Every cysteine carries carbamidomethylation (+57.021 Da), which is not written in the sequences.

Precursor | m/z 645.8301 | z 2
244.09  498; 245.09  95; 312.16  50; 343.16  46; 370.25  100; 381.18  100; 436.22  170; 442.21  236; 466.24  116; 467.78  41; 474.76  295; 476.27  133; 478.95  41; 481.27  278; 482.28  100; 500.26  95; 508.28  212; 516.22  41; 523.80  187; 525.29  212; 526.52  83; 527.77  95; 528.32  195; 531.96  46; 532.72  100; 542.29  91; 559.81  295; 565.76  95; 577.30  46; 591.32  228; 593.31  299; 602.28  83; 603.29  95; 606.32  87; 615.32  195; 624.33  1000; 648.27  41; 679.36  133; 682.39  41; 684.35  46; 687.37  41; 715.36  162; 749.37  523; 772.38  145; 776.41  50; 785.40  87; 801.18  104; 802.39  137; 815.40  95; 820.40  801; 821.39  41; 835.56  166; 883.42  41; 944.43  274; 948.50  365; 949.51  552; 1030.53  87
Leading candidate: (carb)-EAVKAASDELSK
Assignment confidence: 90%
Close rivals: none in contention
Mods: carbamylation on the N-terminus | Molecular formula: C53H91N15O22 | Theoretical neutral mass: 1289.6463 Da | Explained intensity: 39% | Bonds covered: 7 of 11 | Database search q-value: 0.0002 | Residues the ladder does not order: A6-D8, L10-K12
Assignments:
  476.27 y4
  749.37 y7
  820.40 y8
  948.50 y9
  474.76 y9^2
  559.81 y11^2
  244.09 b2
  343.16 b3
  542.29 b5
  815.40 b8
  944.43 b9
  802.39 y8-H2O
  466.24 y9-NH3^2
  1030.53 y10-NH3
  370.25 int AVKA

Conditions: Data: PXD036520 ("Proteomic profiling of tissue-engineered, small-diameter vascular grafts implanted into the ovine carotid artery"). The analysed material came from Ovis aries. Cleaved with trypsin. MS/MS acquired on timsTOF Pro.